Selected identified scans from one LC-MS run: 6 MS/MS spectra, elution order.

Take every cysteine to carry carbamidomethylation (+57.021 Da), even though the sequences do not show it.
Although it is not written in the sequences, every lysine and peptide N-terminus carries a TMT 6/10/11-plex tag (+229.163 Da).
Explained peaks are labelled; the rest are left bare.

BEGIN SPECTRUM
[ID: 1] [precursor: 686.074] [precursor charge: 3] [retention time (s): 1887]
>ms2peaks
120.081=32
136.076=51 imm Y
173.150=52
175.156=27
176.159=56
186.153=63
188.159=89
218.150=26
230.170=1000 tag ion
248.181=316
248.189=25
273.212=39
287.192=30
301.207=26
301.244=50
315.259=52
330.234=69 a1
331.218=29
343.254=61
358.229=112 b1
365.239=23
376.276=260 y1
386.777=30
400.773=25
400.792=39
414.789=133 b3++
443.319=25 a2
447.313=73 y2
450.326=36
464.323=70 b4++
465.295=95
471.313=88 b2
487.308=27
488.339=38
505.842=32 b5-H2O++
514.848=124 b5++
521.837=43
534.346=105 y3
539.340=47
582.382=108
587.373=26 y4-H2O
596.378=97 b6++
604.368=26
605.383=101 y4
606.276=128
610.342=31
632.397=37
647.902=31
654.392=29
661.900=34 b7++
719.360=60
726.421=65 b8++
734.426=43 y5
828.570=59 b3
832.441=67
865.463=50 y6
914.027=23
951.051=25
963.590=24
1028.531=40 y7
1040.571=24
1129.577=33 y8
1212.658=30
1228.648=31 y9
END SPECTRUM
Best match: QLKVTYMEASAK
Match confidence: almost certain, 99%
Theoretical neutral mass: 2055.2007 Da | Bonds covered: 11 of 11 | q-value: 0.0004

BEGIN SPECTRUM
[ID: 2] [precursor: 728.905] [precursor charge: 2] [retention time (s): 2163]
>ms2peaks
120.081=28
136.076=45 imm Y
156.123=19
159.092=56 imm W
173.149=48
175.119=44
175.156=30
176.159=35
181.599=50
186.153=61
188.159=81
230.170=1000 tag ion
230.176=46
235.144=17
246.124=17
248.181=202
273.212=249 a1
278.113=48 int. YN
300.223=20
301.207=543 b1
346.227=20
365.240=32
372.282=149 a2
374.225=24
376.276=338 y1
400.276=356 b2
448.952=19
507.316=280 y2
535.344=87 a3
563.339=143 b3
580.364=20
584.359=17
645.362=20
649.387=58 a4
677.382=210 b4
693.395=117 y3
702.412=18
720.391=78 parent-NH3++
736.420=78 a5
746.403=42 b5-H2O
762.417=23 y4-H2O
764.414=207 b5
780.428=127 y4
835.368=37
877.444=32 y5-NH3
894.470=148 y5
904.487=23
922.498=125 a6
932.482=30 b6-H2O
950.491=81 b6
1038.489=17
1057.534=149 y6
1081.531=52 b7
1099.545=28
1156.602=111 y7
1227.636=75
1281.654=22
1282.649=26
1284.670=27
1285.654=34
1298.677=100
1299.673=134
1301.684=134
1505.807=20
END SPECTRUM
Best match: AVYNSWMK
Match confidence: almost certain, 99%
Theoretical neutral mass: 1455.7950 Da | Bonds covered: 7 of 7 | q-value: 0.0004

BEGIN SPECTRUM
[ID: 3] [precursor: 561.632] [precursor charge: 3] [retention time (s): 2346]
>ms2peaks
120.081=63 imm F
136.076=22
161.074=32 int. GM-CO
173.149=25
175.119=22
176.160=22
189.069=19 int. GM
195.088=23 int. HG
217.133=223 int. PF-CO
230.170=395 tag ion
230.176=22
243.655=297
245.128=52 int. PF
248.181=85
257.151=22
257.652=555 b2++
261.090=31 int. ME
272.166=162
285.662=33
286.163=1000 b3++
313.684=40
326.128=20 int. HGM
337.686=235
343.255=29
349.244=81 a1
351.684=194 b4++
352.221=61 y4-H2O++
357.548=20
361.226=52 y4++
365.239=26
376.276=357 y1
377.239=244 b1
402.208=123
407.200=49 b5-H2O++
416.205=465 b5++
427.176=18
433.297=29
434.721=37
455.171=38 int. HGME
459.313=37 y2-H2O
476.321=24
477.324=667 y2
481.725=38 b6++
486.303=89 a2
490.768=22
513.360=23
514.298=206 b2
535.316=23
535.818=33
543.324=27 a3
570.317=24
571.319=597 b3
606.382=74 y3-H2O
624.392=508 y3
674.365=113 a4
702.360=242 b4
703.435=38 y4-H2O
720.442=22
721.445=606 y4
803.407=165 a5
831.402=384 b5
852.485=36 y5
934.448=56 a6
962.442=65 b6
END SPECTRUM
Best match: FHGMEMPFTK
Match confidence: almost certain, 99%
Theoretical neutral mass: 1681.8726 Da | Bonds covered: 9 of 9 | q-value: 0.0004

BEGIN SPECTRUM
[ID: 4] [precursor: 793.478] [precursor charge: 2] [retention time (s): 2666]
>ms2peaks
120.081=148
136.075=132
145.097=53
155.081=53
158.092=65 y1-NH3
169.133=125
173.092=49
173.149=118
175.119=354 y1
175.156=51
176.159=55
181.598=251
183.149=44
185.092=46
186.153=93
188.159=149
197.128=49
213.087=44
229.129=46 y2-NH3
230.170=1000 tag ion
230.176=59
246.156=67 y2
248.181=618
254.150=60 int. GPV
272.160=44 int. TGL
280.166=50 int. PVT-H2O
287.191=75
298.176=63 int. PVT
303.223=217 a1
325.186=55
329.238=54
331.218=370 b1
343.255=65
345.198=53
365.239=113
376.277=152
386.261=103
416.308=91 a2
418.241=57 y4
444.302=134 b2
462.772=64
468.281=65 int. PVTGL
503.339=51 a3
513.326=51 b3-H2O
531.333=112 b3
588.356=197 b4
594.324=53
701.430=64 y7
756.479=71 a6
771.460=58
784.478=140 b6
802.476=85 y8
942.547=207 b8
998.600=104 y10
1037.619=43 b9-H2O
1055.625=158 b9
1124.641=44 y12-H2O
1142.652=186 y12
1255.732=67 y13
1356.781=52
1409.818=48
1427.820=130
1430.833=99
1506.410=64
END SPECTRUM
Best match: TLSGPVTGLLATAR
Match confidence: almost certain, 99%
Theoretical neutral mass: 1584.9402 Da | Bonds covered: 11 of 13 | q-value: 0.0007

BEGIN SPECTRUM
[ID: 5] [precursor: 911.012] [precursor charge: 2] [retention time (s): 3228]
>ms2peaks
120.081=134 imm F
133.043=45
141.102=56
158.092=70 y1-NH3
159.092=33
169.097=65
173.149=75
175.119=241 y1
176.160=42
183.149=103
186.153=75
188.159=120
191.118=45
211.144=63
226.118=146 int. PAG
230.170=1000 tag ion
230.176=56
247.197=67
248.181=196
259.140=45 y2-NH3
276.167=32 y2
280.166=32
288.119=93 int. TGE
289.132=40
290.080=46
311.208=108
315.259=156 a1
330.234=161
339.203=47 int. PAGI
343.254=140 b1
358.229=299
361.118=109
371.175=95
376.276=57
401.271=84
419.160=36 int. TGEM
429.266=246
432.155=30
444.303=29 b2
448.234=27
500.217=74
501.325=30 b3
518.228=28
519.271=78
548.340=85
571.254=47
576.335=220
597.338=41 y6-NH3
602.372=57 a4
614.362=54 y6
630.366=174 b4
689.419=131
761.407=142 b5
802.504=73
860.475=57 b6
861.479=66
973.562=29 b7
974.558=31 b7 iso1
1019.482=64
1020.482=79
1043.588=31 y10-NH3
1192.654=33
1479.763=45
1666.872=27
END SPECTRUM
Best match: ITGEMVLSFPAGITR
Match confidence: almost certain, 99%
Theoretical neutral mass: 1820.0069 Da | Bonds covered: 10 of 14 | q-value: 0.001
Probable second peptide in the scan: QAFLLPICEAAAMR (2+), giving 429.266 is b2, 448.234 is y4, 519.271 is y5, 576.335 is b3, 689.419 is b4, 802.504 is b5

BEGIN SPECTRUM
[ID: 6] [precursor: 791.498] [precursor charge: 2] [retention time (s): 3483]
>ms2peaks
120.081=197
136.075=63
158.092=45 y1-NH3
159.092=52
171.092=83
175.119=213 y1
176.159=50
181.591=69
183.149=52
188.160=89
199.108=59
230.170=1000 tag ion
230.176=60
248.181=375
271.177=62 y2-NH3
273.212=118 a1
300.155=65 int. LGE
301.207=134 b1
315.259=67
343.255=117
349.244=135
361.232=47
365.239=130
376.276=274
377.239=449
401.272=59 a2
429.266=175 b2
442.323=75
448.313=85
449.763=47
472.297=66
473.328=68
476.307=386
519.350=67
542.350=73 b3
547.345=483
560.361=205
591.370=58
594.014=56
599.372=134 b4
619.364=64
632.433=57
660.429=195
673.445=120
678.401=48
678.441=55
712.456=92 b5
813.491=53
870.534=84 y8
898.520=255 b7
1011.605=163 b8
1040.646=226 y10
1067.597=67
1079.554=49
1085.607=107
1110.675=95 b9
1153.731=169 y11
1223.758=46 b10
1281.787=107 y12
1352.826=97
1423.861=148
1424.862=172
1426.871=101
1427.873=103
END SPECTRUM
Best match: AQLGLGEIVLAIR
Match confidence: almost certain, 99%
Theoretical neutral mass: 1580.9817 Da | Bonds covered: 10 of 12 | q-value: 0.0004

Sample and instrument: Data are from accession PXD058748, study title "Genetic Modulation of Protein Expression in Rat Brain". This sample is of Rattus norvegicus origin. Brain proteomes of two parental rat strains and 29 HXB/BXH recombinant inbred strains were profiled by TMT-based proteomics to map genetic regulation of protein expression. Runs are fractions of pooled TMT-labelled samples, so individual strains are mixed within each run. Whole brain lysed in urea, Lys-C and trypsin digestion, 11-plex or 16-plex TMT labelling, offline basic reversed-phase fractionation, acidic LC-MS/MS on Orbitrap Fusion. Sample conditions: material: whole brain. Proteins were proteolysed with trypsin. Data were collected with HCD fragmentation on Orbitrap Fusion.